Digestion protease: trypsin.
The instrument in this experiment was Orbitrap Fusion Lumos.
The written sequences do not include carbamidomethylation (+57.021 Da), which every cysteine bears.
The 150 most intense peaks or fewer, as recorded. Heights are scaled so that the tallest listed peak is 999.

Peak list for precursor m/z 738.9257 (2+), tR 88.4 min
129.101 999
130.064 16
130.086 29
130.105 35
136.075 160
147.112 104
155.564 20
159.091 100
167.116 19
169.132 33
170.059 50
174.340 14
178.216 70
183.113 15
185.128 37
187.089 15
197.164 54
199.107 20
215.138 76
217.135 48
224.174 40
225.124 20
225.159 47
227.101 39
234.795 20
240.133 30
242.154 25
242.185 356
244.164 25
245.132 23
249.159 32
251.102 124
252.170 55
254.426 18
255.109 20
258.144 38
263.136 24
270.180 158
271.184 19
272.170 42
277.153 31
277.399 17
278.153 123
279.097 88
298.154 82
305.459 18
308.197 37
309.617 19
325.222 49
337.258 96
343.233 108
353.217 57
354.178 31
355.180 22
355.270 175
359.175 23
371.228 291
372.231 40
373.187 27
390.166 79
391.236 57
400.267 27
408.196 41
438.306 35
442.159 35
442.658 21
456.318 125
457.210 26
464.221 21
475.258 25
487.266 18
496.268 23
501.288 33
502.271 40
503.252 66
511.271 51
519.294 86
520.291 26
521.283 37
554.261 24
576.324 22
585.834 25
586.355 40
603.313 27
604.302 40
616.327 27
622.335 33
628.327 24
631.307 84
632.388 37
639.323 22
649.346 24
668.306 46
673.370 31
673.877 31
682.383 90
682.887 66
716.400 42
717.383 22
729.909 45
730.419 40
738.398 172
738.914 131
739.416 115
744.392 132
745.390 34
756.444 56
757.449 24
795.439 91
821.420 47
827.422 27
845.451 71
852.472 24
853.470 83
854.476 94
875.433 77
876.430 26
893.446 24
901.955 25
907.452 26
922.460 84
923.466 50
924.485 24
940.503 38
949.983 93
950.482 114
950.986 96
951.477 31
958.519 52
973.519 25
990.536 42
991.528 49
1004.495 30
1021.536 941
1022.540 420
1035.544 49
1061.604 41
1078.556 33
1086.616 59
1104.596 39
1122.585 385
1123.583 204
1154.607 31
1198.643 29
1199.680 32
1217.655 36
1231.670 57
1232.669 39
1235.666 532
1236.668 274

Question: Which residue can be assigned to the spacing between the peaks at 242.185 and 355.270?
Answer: The residue matching the gap of 113.085 is leucine or isoleucine (L/I), residue mass 113.084.

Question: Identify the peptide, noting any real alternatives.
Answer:
- LKLTPEYLQLMK	0.99

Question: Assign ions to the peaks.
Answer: 147.11 -> y1; 278.15 -> y2; 391.24 -> y3; 519.29 -> y4; 795.44 -> y6; 924.49 -> y7; 1021.54 -> y8; 511.27 -> y8++; 1122.59 -> y9; 1235.67 -> y10; 682.38 -> y11++; 242.19 -> b2; 355.27 -> b3; 456.32 -> b4; 1086.62 -> b9; 129.10 -> y1-H2O; 130.09 -> y1-NH3; 501.29 -> y4-H2O; 502.27 -> y4-NH3; 907.45 -> y7-NH3; 1217.66 -> y10-H2O; 224.17 -> b2-H2O; 225.16 -> b2-NH3; 337.26 -> b3-H2O; 438.31 -> b4-H2O; 199.11 -> internal TP; 215.14 -> internal LT; 217.14 -> internal LM-CO; 227.10 -> internal PE; 245.13 -> internal LM; 249.16 -> internal YL-CO; 277.15 -> internal YL; 325.22 -> internal KLT-H2O; 343.23 -> internal KLT; 373.19 -> internal QLM; 390.17 -> internal PEY; 503.25 -> internal PEYL; 631.31 -> internal PEYLQ; 744.39 -> internal PEYLQL; 136.08 -> immonium Y; 130.11 -> y1-H2O iso1; 682.89 -> y11++ iso1; 745.39 -> internal PEYLQL iso1; 1022.54 -> y8 iso1; 1123.58 -> y9 iso1; 1236.67 -> y10 iso1